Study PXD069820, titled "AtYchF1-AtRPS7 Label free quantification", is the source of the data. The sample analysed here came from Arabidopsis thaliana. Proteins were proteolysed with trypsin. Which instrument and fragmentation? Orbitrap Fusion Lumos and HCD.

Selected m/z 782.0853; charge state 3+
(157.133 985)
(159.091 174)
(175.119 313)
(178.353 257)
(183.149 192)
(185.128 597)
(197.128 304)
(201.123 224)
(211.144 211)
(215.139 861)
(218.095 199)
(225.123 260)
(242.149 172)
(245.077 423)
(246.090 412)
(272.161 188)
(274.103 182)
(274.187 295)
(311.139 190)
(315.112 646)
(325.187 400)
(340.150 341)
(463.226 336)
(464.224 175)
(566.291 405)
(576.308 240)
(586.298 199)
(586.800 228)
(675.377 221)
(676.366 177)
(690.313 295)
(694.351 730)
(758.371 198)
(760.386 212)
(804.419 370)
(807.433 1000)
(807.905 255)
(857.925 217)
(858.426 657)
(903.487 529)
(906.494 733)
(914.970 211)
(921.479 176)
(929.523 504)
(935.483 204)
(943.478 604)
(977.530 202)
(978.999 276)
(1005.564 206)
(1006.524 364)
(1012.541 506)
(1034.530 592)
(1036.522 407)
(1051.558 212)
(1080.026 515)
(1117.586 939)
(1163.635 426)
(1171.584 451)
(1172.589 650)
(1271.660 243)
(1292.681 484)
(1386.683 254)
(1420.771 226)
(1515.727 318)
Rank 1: ELDEPLNLKEGTVVLQYEVR - almost certain, 99%
Calculated mass: 2343.2322 Da
Intensity explained: 31%
Bond coverage: 12 of 19
Precursor neutral mass: 2343.234 Da
Stretches of unproven order: E1-L2, D3-E4, P5-L8, G11-T12, Y17-E18
Assigned peaks:
y1+ 175.119
a2+ 215.139
b2-H2O+ 225.123
y2+ 274.187
int PLN 325.187
b3-H2O+ 340.150
y4+ 566.291
y5+ 694.351
y6+ 807.433
y7+ 906.494
y16++ 929.523
y8+ 1005.564
y18++ 1051.558
y10+ 1163.635
y11+ 1292.681
y12+ 1420.771
Looks chimeric with: ALSDAGLTVEDVHMVEVIGSGSR/3 at m/z 781.40, with b2+ 185.128, b3+ 272.161, y5+ 463.226, y6+ 576.308, y7+ 675.377, y8+ 804.419, y9+ 903.487, y10+ 1034.530, b12+ 1171.584